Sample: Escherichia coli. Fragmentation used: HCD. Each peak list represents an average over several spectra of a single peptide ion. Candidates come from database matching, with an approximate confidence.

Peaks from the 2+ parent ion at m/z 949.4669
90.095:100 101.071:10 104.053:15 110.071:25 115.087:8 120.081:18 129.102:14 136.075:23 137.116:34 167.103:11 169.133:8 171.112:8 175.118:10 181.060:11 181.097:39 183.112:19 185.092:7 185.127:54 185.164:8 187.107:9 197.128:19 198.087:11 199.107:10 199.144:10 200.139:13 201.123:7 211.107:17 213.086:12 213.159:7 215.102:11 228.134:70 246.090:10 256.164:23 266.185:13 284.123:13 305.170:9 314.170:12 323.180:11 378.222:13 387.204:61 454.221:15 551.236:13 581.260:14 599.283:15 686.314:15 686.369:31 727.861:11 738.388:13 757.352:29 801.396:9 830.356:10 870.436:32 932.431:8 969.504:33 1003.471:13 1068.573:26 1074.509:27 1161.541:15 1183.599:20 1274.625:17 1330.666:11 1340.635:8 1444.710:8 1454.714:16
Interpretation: K[Label:13C(6)15N(2)]GEMNFDVVIASPDAMR[Label:13C(6)15N(4)] - high, 99%
Mods: a heavy SILAC label on K1 and a heavy SILAC label on R17; Formula: C68[13C]12H130N16[15N]6O26S2; Calculated monoisotopic mass: 1896.9193 Da; Explained intensity: 35%; Organism: Escherichia coli; Order taken from the database: K1-E3, P13-D14, A15-M16
Fragment ions:
- 387.204: y3
- 185.127: y1
- 969.504: y9
- 870.436: y8
- 757.352: y7
- 1068.573: y10
- 1183.599: y11
- 120.081: immonium F
- 686.314: y6
- 104.053: immonium M
- 454.221: b4
- 599.283: y5
- 551.236: b5-NH3
- 284.123: internal PDA
- 314.170: internal DVV
- 1330.666: y12
- 323.180: b3
- 830.356: b7
- 305.170: b3-H2O
- 1444.710: y13